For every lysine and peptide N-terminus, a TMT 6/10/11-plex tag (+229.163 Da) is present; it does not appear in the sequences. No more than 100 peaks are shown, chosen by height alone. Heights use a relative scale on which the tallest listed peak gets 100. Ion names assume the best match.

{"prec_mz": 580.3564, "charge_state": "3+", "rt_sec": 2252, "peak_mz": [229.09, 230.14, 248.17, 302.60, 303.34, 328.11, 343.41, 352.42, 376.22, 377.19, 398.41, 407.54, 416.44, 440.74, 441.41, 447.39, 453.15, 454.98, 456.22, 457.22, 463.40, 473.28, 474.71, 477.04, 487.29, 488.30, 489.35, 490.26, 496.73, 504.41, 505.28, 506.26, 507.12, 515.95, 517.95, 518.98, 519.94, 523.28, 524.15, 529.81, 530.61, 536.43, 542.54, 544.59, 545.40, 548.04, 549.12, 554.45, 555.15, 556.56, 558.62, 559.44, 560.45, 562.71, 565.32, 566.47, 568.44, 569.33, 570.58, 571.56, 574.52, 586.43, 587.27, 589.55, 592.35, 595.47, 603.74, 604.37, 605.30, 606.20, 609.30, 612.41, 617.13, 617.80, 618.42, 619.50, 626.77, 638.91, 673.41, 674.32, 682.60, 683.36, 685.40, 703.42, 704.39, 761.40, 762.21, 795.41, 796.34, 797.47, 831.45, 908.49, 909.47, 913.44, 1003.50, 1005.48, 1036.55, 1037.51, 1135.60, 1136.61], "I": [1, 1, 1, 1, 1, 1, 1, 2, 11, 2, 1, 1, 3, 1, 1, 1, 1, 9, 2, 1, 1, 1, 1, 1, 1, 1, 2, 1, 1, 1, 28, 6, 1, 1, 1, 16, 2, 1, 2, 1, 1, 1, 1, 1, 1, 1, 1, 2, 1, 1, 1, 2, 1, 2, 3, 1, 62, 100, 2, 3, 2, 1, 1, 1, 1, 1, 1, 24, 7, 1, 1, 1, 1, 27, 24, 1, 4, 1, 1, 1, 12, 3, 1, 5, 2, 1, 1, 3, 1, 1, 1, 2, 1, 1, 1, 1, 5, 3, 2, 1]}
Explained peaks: {"376.22": "y1 +K", "505.28": "y2 +E", "604.37": "y3 +V", "703.42": "y4 +V", "416.44": "y5++ +Q", "795.41": "b6", "908.49": "b7 +L", "454.98": "b7++", "1036.55": "b8 +Q", "518.98": "b8++", "1135.60": "b9 +V", "568.44": "b9++", "617.80": "b10++ +V", "682.60": "b11++ +E", "569.33": "y9-H2O++", "559.44": "b9-H2O++", "377.19": "y1 iso1", "506.26": "y2 iso1", "605.30": "y3 iso1", "704.39": "y4 iso1", "796.34": "b6 iso1", "909.47": "b7 iso1", "1037.51": "b8 iso1", "1136.61": "b9 iso1"}
Possible sequences:
  ILQD(-18.01)GGLQVVEK - 85%
Modified residues: dehydration on D4
Chemical formula: C73[13C]8H137N17[15N]2O22
Calculated monoisotopic mass: 1738.0395 Da
Error: +4.5 ppm
Intensity explained: 77%
Source protein: D-3-phosphoglycerate dehydrogenase (PHGDH, O43175)
Location: 22-33
Species: Homo sapiens
Neutral mass: 1738.047 Da

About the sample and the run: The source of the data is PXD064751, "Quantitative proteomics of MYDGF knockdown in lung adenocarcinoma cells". organism=Homo sapiens. Protein in TEABC, TCEP reduction, MMTS alkylation, trypsin digestion, TMT 6-plex labelling and pooling; SCX fractionation then nano reversed-phase C18 LC-MS/MS on an Orbitrap Fusion Lumos. Proteolysis was carried out with trypsin. Instrument: Orbitrap Fusion Lumos, CID. Low-resolution MS/MS; allow 0.5 m/z on fragment masses.